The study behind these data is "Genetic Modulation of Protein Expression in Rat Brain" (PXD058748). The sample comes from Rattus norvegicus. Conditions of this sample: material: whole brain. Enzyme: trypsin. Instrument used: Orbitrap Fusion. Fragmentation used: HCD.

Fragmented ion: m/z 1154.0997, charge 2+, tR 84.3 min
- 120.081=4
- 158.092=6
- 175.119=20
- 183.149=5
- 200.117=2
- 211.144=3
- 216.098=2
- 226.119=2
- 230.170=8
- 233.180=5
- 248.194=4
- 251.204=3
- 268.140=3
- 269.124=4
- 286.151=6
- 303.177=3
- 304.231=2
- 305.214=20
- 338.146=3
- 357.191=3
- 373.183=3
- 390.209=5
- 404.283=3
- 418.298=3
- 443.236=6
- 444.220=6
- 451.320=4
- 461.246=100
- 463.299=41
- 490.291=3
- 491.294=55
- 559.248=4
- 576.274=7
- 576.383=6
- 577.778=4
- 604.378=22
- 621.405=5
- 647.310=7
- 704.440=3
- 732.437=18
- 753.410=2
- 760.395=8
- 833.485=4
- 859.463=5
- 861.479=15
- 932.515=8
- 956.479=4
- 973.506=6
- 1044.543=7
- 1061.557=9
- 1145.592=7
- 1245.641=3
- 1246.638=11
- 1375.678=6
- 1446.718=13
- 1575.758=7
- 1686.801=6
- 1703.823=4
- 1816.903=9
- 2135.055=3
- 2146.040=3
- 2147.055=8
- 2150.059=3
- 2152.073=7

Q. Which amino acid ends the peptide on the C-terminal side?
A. The residue is arginine (R).

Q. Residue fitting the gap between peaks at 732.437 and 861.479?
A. The spacing comes out at 129.042. That corresponds to glutamate (E), residue mass 129.043.

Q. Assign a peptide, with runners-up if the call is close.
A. [+304.2071]-WLQEAETTANVLADASQR
Probability: 99%

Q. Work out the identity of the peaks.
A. 158.092 -> y1-NH3, 175.119 -> y1, 216.098 -> int(SQ), 286.151 -> y2-NH3, 303.177 -> y2, 305.214 -> intact tag, 373.183 -> y3-NH3, 390.209 -> y3, 443.236 -> y4-H2O, 444.220 -> y4-NH3, 461.246 -> y4, 463.299 -> a1, 491.294 -> b1, 559.248 -> y5-NH3, 576.274 -> y5, 576.383 -> a2, 604.378 -> b2, 647.310 -> y6, 704.440 -> a3, 732.437 -> b3, 760.395 -> y7, 833.485 -> a4, 859.463 -> y8, 861.479 -> b4, 932.515 -> b5, 956.479 -> y9-NH3, 973.506 -> y9, 1044.543 -> y10, 1061.557 -> b6, 1145.592 -> y11, 1245.641 -> b8-H2O, 1246.638 -> y12, 1375.678 -> y13, 1446.718 -> y14, 1575.758 -> y15, 1686.801 -> y16-NH3, 1703.823 -> y16, 1816.903 -> y17

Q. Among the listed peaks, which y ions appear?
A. y1, y2, y3, y4, y5, y6, y7, y8, y9, y10, y11, y12, y13, y14, y15, y16 and y17.

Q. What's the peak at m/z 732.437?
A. Peak at m/z 732.437, assigned b3: the first 3 residues (WLQ), charge 1+.

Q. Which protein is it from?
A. Utrophin (Utrn, G3V7L1), residues 2445 to 2462.